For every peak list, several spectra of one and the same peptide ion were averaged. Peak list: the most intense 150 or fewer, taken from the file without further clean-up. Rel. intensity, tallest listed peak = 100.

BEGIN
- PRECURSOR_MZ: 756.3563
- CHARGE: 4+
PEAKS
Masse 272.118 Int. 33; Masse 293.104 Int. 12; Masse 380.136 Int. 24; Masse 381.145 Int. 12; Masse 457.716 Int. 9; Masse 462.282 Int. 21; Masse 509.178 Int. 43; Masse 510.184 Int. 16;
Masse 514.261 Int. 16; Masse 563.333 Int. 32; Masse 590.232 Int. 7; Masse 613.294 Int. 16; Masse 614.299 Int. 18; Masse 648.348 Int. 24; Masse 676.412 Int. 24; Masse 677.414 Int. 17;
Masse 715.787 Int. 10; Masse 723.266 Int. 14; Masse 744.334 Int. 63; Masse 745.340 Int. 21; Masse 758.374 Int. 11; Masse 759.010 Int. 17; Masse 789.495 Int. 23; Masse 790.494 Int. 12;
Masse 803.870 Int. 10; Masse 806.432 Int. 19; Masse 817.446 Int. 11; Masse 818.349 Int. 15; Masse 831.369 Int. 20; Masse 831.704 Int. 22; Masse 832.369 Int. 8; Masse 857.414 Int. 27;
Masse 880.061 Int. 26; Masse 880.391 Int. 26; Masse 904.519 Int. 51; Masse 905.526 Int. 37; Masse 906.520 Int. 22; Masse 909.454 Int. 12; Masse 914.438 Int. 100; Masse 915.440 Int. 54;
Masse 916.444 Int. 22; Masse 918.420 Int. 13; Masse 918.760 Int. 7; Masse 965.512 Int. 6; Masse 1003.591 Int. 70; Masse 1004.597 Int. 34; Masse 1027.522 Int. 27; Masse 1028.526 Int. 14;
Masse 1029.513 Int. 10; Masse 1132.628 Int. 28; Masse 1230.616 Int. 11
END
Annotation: 613.294: y5 | 744.334: y6 | 857.414: y7 | 914.438: y8 | 457.716: y8^2 | 1027.522: y9 | 514.261: y9^2 | 759.010: y22^3 | 880.061: y25^3 | 272.118: b3 | 745.340: y6 iso1 | 880.391: y25^3 iso1 | 915.440: y8 iso1 | 916.444: y8 iso2 | 1028.526: y9 iso1 | 1029.513: y9 iso2
ID: AAELFSEMAATGHTADASAYLGLMEAHTR
Certainty: probable, 90%
Chemical formula: C129H200N36O44S2
Calculated monoisotopic mass: 3021.3961 Da
Matched intensity: 40%

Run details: The sample was obtained from Zea mays. Fragmentation mode: CID.